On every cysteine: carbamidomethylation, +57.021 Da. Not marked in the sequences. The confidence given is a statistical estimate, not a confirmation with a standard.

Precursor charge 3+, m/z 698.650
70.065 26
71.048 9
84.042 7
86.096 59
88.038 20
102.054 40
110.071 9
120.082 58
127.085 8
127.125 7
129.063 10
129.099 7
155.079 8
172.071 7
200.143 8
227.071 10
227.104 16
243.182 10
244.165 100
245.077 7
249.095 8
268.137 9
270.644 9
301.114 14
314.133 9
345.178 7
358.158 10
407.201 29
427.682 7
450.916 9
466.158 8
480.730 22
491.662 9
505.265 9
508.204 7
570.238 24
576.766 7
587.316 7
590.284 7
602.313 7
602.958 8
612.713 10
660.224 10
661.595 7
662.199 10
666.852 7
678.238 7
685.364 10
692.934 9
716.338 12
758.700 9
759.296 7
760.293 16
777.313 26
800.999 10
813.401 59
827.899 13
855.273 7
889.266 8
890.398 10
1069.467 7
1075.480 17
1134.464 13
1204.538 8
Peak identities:
244.165  y2
716.338  y6
813.401  y7
407.201  y7++
480.730  y8++
1075.480  y9
1204.538  y10
172.071  b2
301.114  b3
678.238  b6
777.313  b7
890.398  b8
1134.464  b10
660.224  b6-H2O
759.296  b7-H2O
760.293  b7-NH3
227.104  internal-PE
245.077  internal-ED
358.158  internal-IED
570.238  internal-PELDD
70.065  P immonium
86.096  L/I immonium
88.038  D immonium
102.054  E immonium
120.082  F immonium
Call: GNEM[+15.9949]TEVIEDFPELDDPK (0.99)
PTMs: oxidation on M4 | Chemical formula: C89H136N20O36S | Cleavages seen: 10 of 17 | Source protein: A-type ATP synthase subunit A (atpA, I3R1D1) | Organism: Haloferax mediterranei | Neutral mass: 2092.928 Da

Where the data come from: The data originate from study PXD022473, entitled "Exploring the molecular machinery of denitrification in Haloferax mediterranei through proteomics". Sample source (organism): Haloferax mediterranei ATCC 33500. The sample: strain: R-4 (ATCC 33500); material: membrane fraction (detergent micelles); genotype: wild type; treatment: anaerobic with 50 mM nitrate (denitrifying); time: 6 days anaerobic incubation; medium: 20% salt water with 0.5% yeast extract; extract: Triton X-100 solubilised membrane proteins; method: reversed-phase peptide LC, positive ESI QTOF, Auto MS/MS. Cleavage enzyme: trypsin. Fragmentation type: CID.